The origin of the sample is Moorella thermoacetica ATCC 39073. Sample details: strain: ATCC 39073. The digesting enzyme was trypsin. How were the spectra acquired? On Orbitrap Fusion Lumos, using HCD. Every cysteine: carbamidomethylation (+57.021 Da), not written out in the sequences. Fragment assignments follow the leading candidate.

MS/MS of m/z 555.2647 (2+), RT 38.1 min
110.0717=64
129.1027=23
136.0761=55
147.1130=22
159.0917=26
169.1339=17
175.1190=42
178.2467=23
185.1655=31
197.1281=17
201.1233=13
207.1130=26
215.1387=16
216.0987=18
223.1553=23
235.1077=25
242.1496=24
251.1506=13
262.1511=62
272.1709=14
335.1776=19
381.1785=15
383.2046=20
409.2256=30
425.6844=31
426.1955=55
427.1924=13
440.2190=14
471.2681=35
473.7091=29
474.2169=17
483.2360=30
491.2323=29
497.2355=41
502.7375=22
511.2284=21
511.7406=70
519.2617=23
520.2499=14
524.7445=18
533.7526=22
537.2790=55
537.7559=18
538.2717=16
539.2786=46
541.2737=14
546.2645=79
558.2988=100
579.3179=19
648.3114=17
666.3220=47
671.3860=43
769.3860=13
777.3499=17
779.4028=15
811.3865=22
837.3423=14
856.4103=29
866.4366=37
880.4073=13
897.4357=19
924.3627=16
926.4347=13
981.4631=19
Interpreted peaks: y1 (175.1190) | y2 (262.1511) | y4 (537.2790) | y5 (666.3220) | y6 (779.4028) | y7 (866.4366) | y8 (981.4631) | y8^2 (491.2323) | y4-H2O (519.2617) | y4-NH3 (520.2499) | y5-H2O (648.3114) | b4-H2O (426.1955) | a2 (216.0987) | precursor-H2O^2 (546.2645)
Peptide call: QDSLEQFSR
Estimated confidence: 0.99
Alternative assignments: -
Modified residues: none
Calculated mass: 1108.5149 Da
Precursor neutral mass: 1108.515 Da
Order not shown by the fragments: Q6-F7